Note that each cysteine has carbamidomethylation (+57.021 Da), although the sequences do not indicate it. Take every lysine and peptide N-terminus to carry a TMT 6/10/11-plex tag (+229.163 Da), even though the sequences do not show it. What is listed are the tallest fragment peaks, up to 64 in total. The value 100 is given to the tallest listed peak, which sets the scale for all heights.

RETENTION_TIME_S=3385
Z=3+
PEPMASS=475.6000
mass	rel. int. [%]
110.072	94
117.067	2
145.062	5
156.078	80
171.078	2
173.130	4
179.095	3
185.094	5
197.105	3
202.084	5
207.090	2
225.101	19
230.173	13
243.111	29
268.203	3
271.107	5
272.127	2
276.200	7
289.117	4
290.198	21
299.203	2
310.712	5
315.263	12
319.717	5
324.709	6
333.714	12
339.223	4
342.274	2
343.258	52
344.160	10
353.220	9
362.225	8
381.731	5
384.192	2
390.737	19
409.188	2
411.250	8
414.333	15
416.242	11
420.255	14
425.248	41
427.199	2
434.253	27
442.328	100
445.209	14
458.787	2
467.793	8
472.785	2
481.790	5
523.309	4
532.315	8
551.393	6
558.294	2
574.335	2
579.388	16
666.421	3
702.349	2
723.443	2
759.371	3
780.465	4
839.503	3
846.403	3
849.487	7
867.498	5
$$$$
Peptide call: LVHSGGSITTSH
Confidence in the match: secure, 99%
Alternatives: -
Calculated mass: 1423.7622 Da | Intensity explained: 86% | Cleavages seen: 11 of 11 | Protein match: Aspartyl/glutamyl-tRNA(Asn/Gln) amidotransferase subunit B (gatB, B8FXM2) | Position in protein: 131-142 | Taxon: Desulfitobacterium hafniense | Precursor neutral mass: 1423.778 Da | Termini: one end was not made by the enzyme
Peak assignments:
imm H: 110.072
int SG-CO: 117.067
int SG: 145.062
y1: 156.078
int SGG: 202.084
y2-H2O: 225.101
cleaved tag: 230.173
y2: 243.111
int SGGS: 289.117
b3 2+: 290.198
a1: 315.263
b4-H2O 2+: 324.709
b4 2+: 333.714
b1: 343.258
y3: 344.160
b5-H2O 2+: 353.220
b5 2+: 362.225
b6-H2O 2+: 381.731
b6 2+: 390.737
a2: 414.333
b7-H2O 2+: 425.248
y4-H2O: 427.199
b7 2+: 434.253
b2: 442.328
y4: 445.209
b8-H2O 2+: 481.790
b9-H2O 2+: 532.315
a3: 551.393
y5: 558.294
b3: 579.388
b4: 666.421
y7: 702.349
b5: 723.443
y8: 759.371
b6: 780.465
a7: 839.503
y9: 846.403
b7-H2O: 849.487
b7: 867.498

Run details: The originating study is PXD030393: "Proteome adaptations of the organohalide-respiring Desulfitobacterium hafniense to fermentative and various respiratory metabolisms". The analysed material came from Desulfitobacterium hafniense DCB-2. Sample details: strain: DCB-2; material: cells; extract: OFF-Gel peptide fraction; fraction: 10. Enzyme: trypsin. The instrument was Orbitrap Fusion Lumos, and the fragmentation method was HCD.